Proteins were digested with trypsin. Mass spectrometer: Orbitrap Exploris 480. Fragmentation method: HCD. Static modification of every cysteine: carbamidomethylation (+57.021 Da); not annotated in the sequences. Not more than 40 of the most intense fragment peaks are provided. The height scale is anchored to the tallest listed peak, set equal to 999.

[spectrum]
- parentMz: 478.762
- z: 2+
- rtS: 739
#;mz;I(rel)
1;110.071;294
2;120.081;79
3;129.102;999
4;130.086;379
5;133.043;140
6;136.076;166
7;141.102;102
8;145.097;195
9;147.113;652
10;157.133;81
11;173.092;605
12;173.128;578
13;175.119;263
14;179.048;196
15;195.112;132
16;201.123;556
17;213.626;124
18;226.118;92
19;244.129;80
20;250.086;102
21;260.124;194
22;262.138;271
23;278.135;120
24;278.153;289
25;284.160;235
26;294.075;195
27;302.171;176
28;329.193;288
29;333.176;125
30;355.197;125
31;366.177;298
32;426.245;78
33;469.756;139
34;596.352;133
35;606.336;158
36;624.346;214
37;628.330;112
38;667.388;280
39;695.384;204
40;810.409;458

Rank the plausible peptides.
RTAPPTADK, 0.99

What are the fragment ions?
129.102 = y(1)-H2O | 130.086 = y(1)-NH3 | 147.113 = y(1) | 213.626 = b(4)++ | 244.129 = y(2)-H2O | 262.138 = y(2) | 329.193 = b(3) | 333.176 = y(3) | 426.245 = b(4) | 469.756 = precursor-H2O++ | 596.352 = a(6) | 606.336 = b(6)-H2O | 624.346 = b(6) | 628.330 = y(6) | 667.388 = a(7) | 695.384 = b(7) | 810.409 = b(8)

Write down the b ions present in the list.
b3, b4, b6, b7 and b8.